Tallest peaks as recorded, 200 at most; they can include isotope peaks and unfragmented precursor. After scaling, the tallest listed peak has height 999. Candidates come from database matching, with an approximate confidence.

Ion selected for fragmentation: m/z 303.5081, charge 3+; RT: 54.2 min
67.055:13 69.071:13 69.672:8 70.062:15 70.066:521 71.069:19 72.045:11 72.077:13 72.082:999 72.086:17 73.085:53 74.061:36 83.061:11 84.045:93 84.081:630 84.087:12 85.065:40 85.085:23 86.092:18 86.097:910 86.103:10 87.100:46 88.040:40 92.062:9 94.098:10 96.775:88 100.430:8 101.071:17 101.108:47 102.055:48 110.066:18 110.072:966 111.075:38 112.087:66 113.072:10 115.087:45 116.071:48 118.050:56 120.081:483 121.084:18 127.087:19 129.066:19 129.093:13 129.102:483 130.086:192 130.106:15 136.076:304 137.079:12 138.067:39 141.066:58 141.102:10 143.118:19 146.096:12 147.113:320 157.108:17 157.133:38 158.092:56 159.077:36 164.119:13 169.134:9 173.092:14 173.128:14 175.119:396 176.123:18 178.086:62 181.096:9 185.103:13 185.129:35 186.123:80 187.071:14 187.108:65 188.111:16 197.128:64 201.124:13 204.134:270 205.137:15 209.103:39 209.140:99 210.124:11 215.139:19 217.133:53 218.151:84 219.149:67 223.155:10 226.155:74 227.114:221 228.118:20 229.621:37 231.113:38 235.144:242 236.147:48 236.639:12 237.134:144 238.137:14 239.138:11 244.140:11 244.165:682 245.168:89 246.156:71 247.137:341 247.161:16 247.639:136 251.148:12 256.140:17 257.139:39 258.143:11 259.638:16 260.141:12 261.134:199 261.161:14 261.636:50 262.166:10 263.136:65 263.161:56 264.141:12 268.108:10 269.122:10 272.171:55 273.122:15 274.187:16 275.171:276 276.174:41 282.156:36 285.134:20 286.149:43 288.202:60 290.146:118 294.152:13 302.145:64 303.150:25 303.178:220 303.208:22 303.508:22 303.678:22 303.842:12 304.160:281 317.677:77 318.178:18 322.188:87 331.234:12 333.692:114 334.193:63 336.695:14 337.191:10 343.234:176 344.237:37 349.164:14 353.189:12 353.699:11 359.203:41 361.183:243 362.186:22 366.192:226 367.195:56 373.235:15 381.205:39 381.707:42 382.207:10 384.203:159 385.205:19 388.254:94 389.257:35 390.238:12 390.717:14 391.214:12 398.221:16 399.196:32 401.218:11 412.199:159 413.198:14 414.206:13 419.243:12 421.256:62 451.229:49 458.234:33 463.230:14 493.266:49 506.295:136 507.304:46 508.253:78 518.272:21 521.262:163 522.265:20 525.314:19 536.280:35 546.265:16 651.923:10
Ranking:
- HVFHLAGK - 99%
Molecular formula: C43H65N13O9 | Precursor mass error: -0.4 ppm | Cleavages seen: 6 of 7 | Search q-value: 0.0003 | Precursor neutral mass: 907.502 Da | Residues the ladder does not order: H1-V2
Explained peaks: 147.113 = y_1 +K; 74.061 = y_1²⁺; 204.134 = y_2 +G; 275.171 = y_3 +A; 388.254 = y_4 +L; 525.314 = y_5 +H; 263.161 = y_5²⁺; 336.695 = y_6²⁺ +F; 237.134 = b_2 +HV; 384.203 = b_3 +F; 521.262 = b_4 +H; 261.134 = b_4²⁺; 317.677 = b_5²⁺ +L; 381.707 = b_7²⁺ +AG; 129.102 = y_1-H2O; 130.086 = y_1-NH3; 186.123 = y_2-H2O; 187.108 = y_2-NH3; 110.066 = b_2-H2O²⁺; 366.192 = b_3-H2O; 209.140 = a_2; 493.266 = a_4; 303.508 = prec³⁺; 101.071 = int(AG-CO); 129.066 = int(AG); 157.133 = int(LA-CO); 185.129 = int(LA); 223.155 = int(HL-CO); 251.148 = int(HL); 257.139 = int(FH-CO); 285.134 = int(FH); 322.188 = int(HLA); 398.221 = int(FHL); 72.082 = imm V; 84.081 = imm K-NH3; 86.097 = imm L/I; 101.108 = imm K; 110.072 = imm H; 120.081 = imm F; 73.085 = imm V+i; 85.085 = imm K-NH3+i; 87.100 = imm L/I+i; 111.075 = imm H+i; 121.084 = imm F+i; 130.106 = y_1-H2O+i; 188.111 = y_2-NH3+i; 205.137 = y_2+i; 238.137 = b_2+i; 258.143 = int(FH-CO)+i; 261.636 = b_4²⁺+i; 276.174 = y_3+i; 303.842 = prec³⁺+i; 318.178 = b_5²⁺+i; 337.191 = y_6²⁺+i; 367.195 = b_3-H2O+i; 382.207 = b_7²⁺+i; 385.205 = b_3+i; 389.257 = y_4+i; 522.265 = b_4+i

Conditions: The digesting enzyme was trypsin. Precursors were fragmented using HCD; instrument: Q Exactive.